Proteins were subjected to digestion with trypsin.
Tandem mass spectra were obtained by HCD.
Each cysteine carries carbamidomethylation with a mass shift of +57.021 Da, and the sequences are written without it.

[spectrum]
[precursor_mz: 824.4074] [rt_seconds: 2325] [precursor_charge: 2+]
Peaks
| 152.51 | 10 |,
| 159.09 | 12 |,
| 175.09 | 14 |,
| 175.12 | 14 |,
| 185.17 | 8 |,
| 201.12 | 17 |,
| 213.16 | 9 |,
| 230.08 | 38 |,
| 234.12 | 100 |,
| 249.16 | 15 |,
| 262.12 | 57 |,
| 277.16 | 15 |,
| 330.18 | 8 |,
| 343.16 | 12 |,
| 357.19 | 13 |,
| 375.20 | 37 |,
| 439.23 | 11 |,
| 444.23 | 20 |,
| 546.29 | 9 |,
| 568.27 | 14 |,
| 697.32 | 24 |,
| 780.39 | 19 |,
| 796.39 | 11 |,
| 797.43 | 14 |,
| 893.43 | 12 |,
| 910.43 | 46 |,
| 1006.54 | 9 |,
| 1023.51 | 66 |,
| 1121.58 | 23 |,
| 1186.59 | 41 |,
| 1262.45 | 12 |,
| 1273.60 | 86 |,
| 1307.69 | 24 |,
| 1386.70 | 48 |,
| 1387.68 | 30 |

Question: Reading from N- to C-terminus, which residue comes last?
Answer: Arginine (R)

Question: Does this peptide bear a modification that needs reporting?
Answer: Negative.

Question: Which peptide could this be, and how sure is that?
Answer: NFLSYLNVEEYTR - confident, 99%

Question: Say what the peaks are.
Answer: y1 175.12, LS internal 201.12, a2 234.12, YL-CO internal 249.16, b2 262.12, YL internal 277.16, NVE internal 343.16, b3-H2O 357.19, b3 375.20, y3 439.23, b4-H2O 444.23, y4 568.27, y5 697.32, y6 796.39, y7 910.43, y8 1023.51, y9 1186.59, y10 1273.60, y11 1386.70

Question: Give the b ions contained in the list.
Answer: b2 and b3.

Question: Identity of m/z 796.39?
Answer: The signal at m/z 796.39 corresponds to y6, namely the last 6 residues (VEEYTR), charge 1+.